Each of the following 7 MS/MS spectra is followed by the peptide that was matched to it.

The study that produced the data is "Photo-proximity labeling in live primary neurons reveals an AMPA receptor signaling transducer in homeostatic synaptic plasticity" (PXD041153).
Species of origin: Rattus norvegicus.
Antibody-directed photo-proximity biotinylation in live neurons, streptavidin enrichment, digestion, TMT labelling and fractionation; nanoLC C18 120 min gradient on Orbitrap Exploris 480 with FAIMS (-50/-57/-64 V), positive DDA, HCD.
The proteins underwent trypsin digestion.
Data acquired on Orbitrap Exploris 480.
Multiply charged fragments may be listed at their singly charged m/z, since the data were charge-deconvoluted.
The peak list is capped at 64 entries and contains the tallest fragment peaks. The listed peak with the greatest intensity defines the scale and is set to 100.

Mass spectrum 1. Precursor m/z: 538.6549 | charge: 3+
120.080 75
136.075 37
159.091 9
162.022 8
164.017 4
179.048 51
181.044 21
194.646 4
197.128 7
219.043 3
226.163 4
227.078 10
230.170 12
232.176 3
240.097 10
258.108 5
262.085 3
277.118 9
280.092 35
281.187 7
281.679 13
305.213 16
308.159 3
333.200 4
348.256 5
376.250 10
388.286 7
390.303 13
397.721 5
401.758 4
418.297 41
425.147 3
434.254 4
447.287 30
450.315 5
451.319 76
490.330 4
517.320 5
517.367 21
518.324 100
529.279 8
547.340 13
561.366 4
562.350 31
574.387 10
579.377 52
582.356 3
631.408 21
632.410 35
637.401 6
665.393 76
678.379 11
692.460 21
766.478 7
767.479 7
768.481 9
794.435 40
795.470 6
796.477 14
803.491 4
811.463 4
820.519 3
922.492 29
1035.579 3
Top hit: [TMTpro]-AAAFEQLQK[TMTpro] - 99%
Calculated mass: 1612.9434 Da
Precursor mass error: -0.3 ppm
Bond coverage: 8 of 8
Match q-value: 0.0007
Precursor neutral mass: 1612.943 Da
Peak labels: 120.08: immonium F, 226.16: y1^2, 240.10: int. EQ-H2O, 258.11: int. EQ, 277.12: int. FE, 281.68: y2-NH3^2, 305.21: intact tag, 348.26: a1, 376.25: b1, 447.29: b2, 451.32: y1, 490.33: a3, 518.32: b3, 561.37: y2-H2O, 562.35: y2-NH3, 579.38: y2, 637.40: a4, 665.39: b4, 692.46: y3, 794.44: b5, 803.49: y4-NH3, 820.52: y4, 922.49: b6, 1035.58: b7

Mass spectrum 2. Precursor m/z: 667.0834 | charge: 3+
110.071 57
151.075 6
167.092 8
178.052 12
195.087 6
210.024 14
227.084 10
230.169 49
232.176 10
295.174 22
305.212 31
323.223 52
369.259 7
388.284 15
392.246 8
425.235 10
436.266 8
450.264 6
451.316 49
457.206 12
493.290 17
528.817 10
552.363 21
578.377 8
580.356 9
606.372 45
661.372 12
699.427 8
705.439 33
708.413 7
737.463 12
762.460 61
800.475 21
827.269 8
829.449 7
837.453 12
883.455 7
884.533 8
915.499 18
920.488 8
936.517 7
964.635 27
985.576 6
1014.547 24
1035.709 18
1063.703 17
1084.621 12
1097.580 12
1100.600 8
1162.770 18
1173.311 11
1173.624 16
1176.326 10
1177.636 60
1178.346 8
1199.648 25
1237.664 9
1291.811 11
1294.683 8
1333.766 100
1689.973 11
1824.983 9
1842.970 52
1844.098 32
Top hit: [TMTpro]-K[TMTpro]LNVVEQEK[TMTpro] - 90%
Calculated mass: 1998.2295 Da
Precursor mass error: -0.6 ppm
Bond coverage: 7 of 8
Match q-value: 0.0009
Precursor neutral mass: 1998.228 Da
Peak labels: 305.21: intact tag, 369.26: b1^2, 451.32: y1, 580.36: y2, 708.41: y3, 837.45: y4, 936.52: y5, 964.64: b3, 1035.71: a4, 1063.70: b4, 1162.77: b5, 1291.81: b6

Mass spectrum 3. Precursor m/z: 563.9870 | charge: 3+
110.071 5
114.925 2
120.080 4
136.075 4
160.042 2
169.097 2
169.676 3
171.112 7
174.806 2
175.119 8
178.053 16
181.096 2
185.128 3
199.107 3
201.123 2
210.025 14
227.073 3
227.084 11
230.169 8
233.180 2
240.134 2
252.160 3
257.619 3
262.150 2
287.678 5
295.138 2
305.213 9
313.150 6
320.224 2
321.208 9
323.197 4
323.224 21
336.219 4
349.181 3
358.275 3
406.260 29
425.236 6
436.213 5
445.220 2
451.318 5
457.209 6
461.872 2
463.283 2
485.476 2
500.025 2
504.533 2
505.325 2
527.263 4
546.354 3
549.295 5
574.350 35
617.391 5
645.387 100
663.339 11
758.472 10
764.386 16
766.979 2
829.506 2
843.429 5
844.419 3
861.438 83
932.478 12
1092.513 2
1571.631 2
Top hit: [TMTpro]-TPAALAPTNLSSSR - 99%
Calculated mass: 1688.9382 Da
Precursor mass error: +0.6 ppm
Bond coverage: 12 of 13
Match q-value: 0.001
Precursor neutral mass: 1688.939 Da
Peak labels: 169.10: int. PA, 171.11: int. PT-CO, 175.12: y1, 181.10: int. PT-H2O, 185.13: int. AL, 199.11: int. PT, 201.12: int. LS, 240.13: int. PAA, 262.15: y2, 295.14: int. PTN-H2O, 305.21: intact tag, 313.15: int. PTN, 349.18: y3, 406.26: b1, 436.21: y4, 546.35: a3, 549.30: y5, 574.35: b3, 617.39: a4, 645.39: b4, 663.34: y6, 758.47: b5, 764.39: y7, 829.51: b6, 843.43: y8-H2O, 844.42: y8-NH3, 861.44: y8, 932.48: y9

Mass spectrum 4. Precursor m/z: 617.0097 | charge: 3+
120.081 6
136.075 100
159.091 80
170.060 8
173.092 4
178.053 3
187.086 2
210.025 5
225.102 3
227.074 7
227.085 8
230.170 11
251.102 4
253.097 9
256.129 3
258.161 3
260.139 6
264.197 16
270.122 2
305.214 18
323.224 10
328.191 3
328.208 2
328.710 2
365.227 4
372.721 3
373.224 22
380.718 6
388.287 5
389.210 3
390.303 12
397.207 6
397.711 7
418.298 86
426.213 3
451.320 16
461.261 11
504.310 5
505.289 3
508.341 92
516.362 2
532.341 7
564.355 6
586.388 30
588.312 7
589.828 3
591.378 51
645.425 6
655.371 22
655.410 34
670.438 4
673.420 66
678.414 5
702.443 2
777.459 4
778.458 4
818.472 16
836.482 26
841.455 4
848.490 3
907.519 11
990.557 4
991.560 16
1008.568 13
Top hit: [TMTpro]-LPASYATWM[Oxidation]GK[TMTpro] - 99%
Calculated mass: 1848.0101 Da
Precursor mass error: -1.5 ppm
Bond coverage: 9 of 10
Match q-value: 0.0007
Precursor neutral mass: 1848.007 Da
Peak labels: 136.08: immonium Y, 159.09: immonium W, 173.09: int. AT, 251.10: int. SY, 256.13: int. PAS, 305.21: intact tag, 328.19: y3^2, 390.30: a1, 418.30: b1, 451.32: y1, 508.34: y2, 586.39: b3, 591.38: y3-CH4SO, 645.43: a4, 655.37: y3, 655.41: b4-H2O, 673.42: b4, 777.46: y4-CH4SO, 818.47: b5-H2O, 836.48: b5, 841.46: y4, 907.52: b6, 990.56: b7-H2O, 1008.57: b7

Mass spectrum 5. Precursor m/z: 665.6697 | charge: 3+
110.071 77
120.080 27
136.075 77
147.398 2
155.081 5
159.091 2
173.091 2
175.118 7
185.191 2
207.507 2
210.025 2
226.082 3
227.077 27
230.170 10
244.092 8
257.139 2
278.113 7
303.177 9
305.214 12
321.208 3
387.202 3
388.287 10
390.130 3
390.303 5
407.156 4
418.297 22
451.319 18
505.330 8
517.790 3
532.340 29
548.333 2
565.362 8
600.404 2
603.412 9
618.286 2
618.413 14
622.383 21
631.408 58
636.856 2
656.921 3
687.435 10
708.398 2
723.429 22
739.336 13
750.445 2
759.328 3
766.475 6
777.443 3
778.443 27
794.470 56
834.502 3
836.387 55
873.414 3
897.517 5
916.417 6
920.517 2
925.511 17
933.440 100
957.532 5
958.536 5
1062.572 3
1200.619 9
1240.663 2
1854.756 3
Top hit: [TMTpro]-LSLC[Carbamidomethyl]FHPPGYSEQR - 90%
Calculated mass: 1994.0005 Da
Precursor mass error: -6.6 ppm
Bond coverage: 10 of 13
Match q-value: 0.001
Precursor neutral mass: 1993.987 Da
Peak labels: 110.07: immonium H, 120.08: immonium F, 136.08: immonium Y, 155.08: int. PG, 175.12: y1, 303.18: y2, 305.21: intact tag, 390.30: a1, 418.30: b1, 505.33: b2, 600.40: b3-H2O, 618.41: b3, 739.34: y6, 750.45: a4, 778.44: b4, 836.39: y7, 897.52: a5, 916.42: y8-NH3, 925.51: b5, 933.44: y8, 1062.57: b6

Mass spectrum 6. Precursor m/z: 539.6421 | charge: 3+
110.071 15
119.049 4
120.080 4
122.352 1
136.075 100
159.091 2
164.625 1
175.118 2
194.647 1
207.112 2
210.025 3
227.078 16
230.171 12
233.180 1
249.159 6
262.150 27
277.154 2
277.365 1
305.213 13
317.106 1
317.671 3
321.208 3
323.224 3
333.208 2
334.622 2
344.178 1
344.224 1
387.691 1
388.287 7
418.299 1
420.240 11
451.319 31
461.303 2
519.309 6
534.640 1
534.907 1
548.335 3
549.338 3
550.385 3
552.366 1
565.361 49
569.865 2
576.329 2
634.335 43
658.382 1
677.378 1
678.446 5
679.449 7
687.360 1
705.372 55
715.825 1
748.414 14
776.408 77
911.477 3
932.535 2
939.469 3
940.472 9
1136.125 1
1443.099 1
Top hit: [TMTpro]-DVDAAYLNK[TMTpro] - 99%
Calculated mass: 1615.9067 Da
Precursor mass error: -1.4 ppm
Bond coverage: 8 of 8
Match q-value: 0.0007
Precursor neutral mass: 1615.904 Da
Peak labels: 136.08: immonium Y, 249.16: int. YL-CO, 277.15: int. YL, 305.21: intact tag, 420.24: b1, 451.32: y1, 519.31: b2, 548.34: y2-NH3, 565.36: y2, 634.34: b3, 677.38: a4, 678.45: y3, 687.36: b4-H2O, 705.37: b4, 748.41: a5, 776.41: b5, 911.48: a6, 939.47: b6

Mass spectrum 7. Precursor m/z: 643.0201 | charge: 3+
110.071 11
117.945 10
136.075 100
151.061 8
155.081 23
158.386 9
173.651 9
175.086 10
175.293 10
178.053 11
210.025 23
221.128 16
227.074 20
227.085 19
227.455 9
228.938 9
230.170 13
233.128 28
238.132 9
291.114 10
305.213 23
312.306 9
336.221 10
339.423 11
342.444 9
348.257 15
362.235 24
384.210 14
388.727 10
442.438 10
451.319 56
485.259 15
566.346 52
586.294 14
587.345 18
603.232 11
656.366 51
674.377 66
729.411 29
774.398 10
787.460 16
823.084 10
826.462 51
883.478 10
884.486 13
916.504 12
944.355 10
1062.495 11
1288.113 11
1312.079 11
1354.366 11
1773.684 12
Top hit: [TMTpro]-GPAGSIEQGPYDK[TMTpro] - 99%
Calculated mass: 1926.0344 Da
Precursor mass error: +2.1 ppm
Bond coverage: 10 of 12
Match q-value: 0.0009
Precursor neutral mass: 1926.038 Da
Peak labels: 136.08: immonium Y, 155.08: int. GP, 305.21: intact tag, 362.24: b1, 451.32: y1, 566.35: y2, 587.35: b4, 656.37: b5-H2O, 674.38: b5, 729.41: y3, 774.40: y12-H2O^2, 787.46: b6, 826.46: y4, 883.48: y5, 916.50: b7